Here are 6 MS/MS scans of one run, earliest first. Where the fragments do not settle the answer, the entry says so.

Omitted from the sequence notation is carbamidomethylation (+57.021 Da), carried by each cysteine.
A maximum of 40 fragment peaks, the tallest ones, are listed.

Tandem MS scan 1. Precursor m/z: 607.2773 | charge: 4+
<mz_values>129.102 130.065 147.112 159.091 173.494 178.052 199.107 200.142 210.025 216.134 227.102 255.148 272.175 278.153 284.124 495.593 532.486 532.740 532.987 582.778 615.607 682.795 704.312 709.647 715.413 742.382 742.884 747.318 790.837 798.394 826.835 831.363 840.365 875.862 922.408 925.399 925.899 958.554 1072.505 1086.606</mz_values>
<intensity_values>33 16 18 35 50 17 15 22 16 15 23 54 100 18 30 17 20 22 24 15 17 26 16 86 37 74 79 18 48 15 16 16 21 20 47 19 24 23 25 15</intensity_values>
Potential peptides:
1) WLPGEPSHENN[+0.9840]RQEDCVVMK (confidence 60%)
2) WLPGEPSHEN[+0.9840]NRQEDCVVMK (confidence 15%)
3) none of these (confidence 25%)
Marked peaks under the best match:
- y1 +K, 147.11
- y2 +M, 278.15
- y9^2, 582.78
- y15^2, 922.41
- y18^3 +PGE, 709.65
- y18^4, 532.49
- y1-H2O, 129.10
- a2, 272.18
- int PGE, 284.12
- imm W, 159.09
- y18^4 13C, 532.74
- y18^4 13C2, 532.99

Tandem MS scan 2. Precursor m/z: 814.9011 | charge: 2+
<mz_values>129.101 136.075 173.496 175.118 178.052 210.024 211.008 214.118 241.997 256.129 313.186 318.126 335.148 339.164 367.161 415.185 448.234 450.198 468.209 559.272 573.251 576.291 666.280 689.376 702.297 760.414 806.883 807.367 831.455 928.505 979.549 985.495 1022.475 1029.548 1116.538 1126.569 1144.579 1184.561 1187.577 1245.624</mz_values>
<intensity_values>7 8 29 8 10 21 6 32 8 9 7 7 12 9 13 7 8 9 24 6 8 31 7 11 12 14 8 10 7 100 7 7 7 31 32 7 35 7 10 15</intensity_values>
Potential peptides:
1) VNVEAPN[+0.9840]VNMEGLGGK (confidence 40%)
2) VNVEAPNVN[+0.9840]MEGLGGK (confidence 30%)
3) none of these (confidence 30%)
Marked peaks under the best match:
- y11, 1116.54
- y12 +A, 1187.58
- b2 +VN, 214.12
- b3 +V, 313.19
- y1-H2O, 129.10

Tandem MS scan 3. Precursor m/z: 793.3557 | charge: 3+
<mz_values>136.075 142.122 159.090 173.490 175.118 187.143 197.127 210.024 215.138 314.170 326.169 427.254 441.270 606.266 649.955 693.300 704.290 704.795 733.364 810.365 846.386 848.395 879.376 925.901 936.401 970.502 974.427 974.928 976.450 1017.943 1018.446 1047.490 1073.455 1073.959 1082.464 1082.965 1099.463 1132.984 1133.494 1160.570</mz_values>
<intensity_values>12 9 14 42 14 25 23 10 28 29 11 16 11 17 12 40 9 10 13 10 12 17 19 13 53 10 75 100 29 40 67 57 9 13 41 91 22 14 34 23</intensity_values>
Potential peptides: unknown

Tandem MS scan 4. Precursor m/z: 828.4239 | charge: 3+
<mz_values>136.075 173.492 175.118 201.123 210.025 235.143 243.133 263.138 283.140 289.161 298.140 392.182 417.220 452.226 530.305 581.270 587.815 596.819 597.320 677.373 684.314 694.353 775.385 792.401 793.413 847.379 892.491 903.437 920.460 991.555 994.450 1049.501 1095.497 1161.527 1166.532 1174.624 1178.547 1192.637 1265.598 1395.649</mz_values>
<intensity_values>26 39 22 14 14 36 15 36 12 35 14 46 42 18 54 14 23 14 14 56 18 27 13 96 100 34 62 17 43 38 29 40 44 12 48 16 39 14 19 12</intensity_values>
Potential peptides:
1) LENSHLVVVNSLEEQN[+0.9840]FLQNR (confidence 99%)
Monoisotopic mass: 2482.2452 Da
Marked peaks:
- y1 +R, 175.12
- y2 +N, 289.16
- y3 +Q, 417.22
- y4 +L, 530.31
- y5 +F, 677.37
- y6 +N[+0.9840], 792.40
- y7 +Q, 920.46
- y8 +E, 1049.50
- y9 +E, 1178.55
- b2 +LE, 243.13
- b5 +NSH, 581.27
- b6 +L, 694.35
- b7 +V, 793.41
- b8 +V, 892.49
- b9 +V, 991.56
- b11 +NS, 1192.64
- b11^2, 596.82
- y6-NH3, 775.39
- y7-NH3, 903.44
- y7-NH3^2, 452.23
- y9-NH3, 1161.53
- b11-H2O, 1174.62
- b11-H2O^2, 587.82
- int SL, 201.12
- b11^2 13C, 597.32

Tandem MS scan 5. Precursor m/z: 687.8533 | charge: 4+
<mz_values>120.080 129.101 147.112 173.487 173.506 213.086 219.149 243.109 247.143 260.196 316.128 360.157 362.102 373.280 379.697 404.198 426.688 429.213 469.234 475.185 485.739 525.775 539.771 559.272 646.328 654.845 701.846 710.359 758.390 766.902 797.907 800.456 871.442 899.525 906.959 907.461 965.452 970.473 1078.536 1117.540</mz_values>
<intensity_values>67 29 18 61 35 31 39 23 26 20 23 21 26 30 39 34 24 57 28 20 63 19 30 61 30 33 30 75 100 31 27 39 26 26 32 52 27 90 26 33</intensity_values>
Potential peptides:
1) CKIDTHN[-17.0265]IIVNQLVFPDPEKPCK (confidence 70%)
2) none of these (confidence 30%)
Marked peaks:
- y1 +K, 147.11
- y3 +PC, 404.20
- y6 +PEK, 758.39
- y6^2, 379.70
- y8 +PD, 970.47
- y8^2, 485.74
- y9 +F, 1117.54
- y9^2, 559.27
- b7^2, 426.69
- b8 +I, 965.45
- b9 +I, 1078.54
- b9^2, 539.77
- b11^2 +VN, 646.33
- b12^2 +Q, 710.36
- b13^2 +L, 766.90
- y1-H2O, 129.10
- b12-NH3^2, 701.85
- int PD, 213.09
- int VF-CO, 219.15
- int NQ, 243.11
- int VF, 247.14
- int FPD, 360.16
- imm F, 120.08

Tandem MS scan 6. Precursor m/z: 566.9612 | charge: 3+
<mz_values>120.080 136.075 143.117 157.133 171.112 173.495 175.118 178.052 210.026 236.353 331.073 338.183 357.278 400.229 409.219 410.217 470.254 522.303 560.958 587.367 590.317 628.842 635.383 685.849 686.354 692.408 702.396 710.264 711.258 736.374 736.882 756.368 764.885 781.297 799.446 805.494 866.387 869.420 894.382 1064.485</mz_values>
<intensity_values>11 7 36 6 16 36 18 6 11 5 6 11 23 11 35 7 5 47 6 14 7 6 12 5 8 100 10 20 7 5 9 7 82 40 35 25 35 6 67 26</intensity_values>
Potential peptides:
1) GLGTDEDAIIGILAYR plus a sodium ion in place of a proton (+21.982 Da), site not determined (confidence 90%)
Marked peaks:
- y1 +R, 175.12
- y2 +Y, 338.18
- y3 +A, 409.22
- y4 +L, 522.30
- y5 +I, 635.38
- y6 +G, 692.41
- y7 +I, 805.49
- y12^2, 685.85
- y13^2 +T, 736.37
- y14^2 +G, 764.89
- b2 +GL, 171.11
- b7, 710.26
- b8 +A, 781.30
- b9 +I, 894.38
- b11 +IG, 1064.49
- y14-NH3^2, 756.37
- a2, 143.12
- a9, 866.39
- precursor-H2O^3, 560.96
- imm Y, 136.08
- y12^2 13C, 686.35
- y13^2 13C, 736.88

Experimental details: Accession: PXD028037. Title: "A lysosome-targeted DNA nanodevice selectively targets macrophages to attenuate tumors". The sample was obtained from Mus musculus. The digestion used trypsin. Run on Orbitrap Fusion Lumos, fragmented with HCD.